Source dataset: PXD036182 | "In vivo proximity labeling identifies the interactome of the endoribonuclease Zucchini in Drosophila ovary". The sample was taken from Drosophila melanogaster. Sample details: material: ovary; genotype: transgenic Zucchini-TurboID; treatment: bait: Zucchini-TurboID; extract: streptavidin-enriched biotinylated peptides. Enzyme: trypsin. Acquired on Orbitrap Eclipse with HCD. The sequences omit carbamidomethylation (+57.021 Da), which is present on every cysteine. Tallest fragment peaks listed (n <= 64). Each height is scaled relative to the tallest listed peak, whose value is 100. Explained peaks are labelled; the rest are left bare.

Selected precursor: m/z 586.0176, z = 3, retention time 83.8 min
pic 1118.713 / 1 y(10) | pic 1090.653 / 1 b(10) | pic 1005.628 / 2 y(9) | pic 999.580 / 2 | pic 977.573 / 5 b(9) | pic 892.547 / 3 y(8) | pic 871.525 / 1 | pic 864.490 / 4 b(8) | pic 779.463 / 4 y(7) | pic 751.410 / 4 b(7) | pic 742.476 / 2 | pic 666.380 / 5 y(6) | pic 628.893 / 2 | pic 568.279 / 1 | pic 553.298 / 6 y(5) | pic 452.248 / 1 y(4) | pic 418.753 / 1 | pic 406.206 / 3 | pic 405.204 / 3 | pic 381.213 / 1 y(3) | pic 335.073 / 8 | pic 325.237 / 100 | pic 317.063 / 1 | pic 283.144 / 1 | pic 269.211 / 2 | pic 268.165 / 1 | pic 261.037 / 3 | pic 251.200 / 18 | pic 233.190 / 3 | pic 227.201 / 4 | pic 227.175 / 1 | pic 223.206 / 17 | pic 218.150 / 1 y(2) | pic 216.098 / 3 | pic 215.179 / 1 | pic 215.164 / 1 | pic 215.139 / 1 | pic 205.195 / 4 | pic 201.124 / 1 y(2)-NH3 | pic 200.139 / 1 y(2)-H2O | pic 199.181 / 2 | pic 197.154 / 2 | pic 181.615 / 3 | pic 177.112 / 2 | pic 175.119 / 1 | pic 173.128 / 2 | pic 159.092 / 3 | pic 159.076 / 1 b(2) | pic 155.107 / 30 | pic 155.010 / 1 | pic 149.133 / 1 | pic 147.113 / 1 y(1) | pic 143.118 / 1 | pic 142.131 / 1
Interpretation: ASQLTHLLLLLTAYAK (prob. 0.99)
Mods: none | Formula: C82H138N20O22 | Backbone bonds with an ion: 11 of 15 | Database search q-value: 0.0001 | Taxon: Drosophila melanogaster | Measured neutral mass: 1755.031 Da